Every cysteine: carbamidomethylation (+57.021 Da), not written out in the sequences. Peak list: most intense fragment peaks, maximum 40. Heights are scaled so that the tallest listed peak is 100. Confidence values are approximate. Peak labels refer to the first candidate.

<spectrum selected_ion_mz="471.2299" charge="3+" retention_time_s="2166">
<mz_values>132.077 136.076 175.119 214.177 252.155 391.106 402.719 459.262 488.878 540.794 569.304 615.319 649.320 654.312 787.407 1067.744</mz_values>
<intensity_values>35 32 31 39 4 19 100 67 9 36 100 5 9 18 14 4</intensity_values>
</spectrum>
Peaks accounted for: [(175.119, "y1"), (252.155, "y4^2+"), (402.719, "y7^2+"), (459.262, "y8^2+"), (540.794, "y9^2+"), (569.304, "y10^2+"), (649.320, "y11^2+"), (615.319, "y5-NH3"), (787.407, "y7-NH3"), (136.076, "Y immonium")]
Candidate: NCGYLTAETARR
How sure: high
Lower-ranked matches: none
Modifications: only the fixed ones
Chemical formula: C57H94N20O20S
Calculated monoisotopic mass: 1410.6674 Da
Error: +0.3 ppm
Explained intensity: 76%
Observed mass: 1410.668 Da

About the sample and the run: The digesting enzyme was trypsin. Spectrometer: Q Exactive.